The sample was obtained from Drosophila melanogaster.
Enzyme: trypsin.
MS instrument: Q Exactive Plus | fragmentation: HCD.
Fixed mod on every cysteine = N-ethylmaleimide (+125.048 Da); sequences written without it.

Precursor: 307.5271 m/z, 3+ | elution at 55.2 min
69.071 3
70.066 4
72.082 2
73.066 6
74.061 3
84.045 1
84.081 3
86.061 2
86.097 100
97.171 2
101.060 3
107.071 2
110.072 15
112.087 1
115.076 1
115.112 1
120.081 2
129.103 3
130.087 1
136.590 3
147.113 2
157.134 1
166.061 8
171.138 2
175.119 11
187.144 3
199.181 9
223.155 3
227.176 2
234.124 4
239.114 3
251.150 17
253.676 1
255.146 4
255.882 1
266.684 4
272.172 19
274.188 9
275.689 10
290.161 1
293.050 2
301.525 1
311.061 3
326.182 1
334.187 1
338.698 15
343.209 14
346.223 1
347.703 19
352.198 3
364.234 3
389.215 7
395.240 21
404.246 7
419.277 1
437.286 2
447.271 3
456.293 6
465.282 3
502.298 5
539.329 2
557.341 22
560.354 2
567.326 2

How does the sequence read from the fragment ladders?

Taking the precursor at m/z 307.5271 with its charge of 3+, we get a neutral mass of 919.559 Da.

Reading the y ions from the C-terminus, with water plus a proton (19.018) as the start:
y1 175.119: +156.101 = R
y2 272.172: +97.053 = P
y3 343.209: +71.037 = A
y4 456.293: +113.084 = L/I
y5 557.341: +101.048 = T
Interval from the last y ion to the full peptide (MH+): 363.23 = a gap (residues unknown)

Here is the b series, read from the N-terminus and starting from a proton (1.007):
b2 227.176: +226.169 = a mass that would fit L/I + L/I
b3 364.234: +137.058 = H
b4 465.282: +101.048 = T

Result: [226.169 Da]HTLAPR, incomplete where a mass is shown. L = Leu or Ile.

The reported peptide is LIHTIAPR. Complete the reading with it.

Gap 226.169 -> LI (226.168)
Total: 919.560 Da calculated, 919.559 Da from the precursor.

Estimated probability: 99%
What each peak is:
P immonium 70.066
T immonium 74.061
L/I immonium 86.097
H immonium 110.072
R-NH3 immonium 112.087
y2^2 136.590
y1 175.119
a2 199.181
int(IH-CO) 223.155
b2 227.176
int(HT) 239.114
int(IH) 251.150
y2-NH3 255.146
y2 272.172
precursor-H2O^3 301.525
y3-NH3 326.182
int(IHT-H2O) 334.187
y6-H2O^2 338.698
y3 343.209
b3-H2O 346.223
y6^2 347.703
int(IHT) 352.198
b3 364.234
y7-H2O^2 395.240
y7^2 404.246
a4 437.286
b4-H2O 447.271
y4 456.293
b4 465.282
y5-H2O 539.329
y5 557.341
b5-H2O 560.354